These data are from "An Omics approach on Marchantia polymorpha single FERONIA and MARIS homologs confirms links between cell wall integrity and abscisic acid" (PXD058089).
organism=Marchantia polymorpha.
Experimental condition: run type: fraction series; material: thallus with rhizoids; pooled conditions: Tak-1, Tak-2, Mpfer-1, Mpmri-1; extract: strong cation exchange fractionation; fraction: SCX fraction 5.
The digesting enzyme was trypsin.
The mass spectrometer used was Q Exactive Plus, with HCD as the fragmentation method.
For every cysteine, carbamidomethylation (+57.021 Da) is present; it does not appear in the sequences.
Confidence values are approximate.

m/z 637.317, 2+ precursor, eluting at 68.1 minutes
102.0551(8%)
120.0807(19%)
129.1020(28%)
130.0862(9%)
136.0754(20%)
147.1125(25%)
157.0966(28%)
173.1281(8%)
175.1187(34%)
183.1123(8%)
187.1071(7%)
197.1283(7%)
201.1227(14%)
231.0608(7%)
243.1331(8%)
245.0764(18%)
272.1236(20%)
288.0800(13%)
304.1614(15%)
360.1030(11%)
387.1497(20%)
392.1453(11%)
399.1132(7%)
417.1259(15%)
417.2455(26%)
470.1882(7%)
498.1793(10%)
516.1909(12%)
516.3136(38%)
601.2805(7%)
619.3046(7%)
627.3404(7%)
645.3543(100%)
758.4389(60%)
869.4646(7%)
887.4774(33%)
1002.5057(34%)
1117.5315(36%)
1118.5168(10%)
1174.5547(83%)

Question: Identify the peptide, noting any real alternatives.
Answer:
1. VGDDEIEVLER (very high, 99%)

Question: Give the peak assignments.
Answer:
102.0551: imm E
129.1020: a2
157.0966: b2
175.1187: y1
231.0608: int DD
243.1331: int EI
245.0764: int DE
272.1236: b3
288.0800: int GDD
304.1614: y2
360.1030: int DDE
387.1497: b4
417.1259: int GDDE
417.2455: y3
498.1793: b5-18
516.1909: b5
516.3136: y4
627.3404: y5-18
645.3543: y5
758.4389: y6
869.4646: y7-18
887.4774: y7
1002.5057: y8
1117.5315: y9
1174.5547: y10

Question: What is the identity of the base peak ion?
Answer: The m/z 645.3543 peak is y5, meaning the last 5 residues (EVLER), charge 1+.

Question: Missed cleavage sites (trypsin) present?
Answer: No.

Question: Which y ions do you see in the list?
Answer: y1, y2, y3, y4, y5, y6, y7, y8, y9 and y10.

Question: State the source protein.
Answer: methylated diphthine methylhydrolase (Mp_5g06200, A0AAF6BFH8), residues 291 to 301.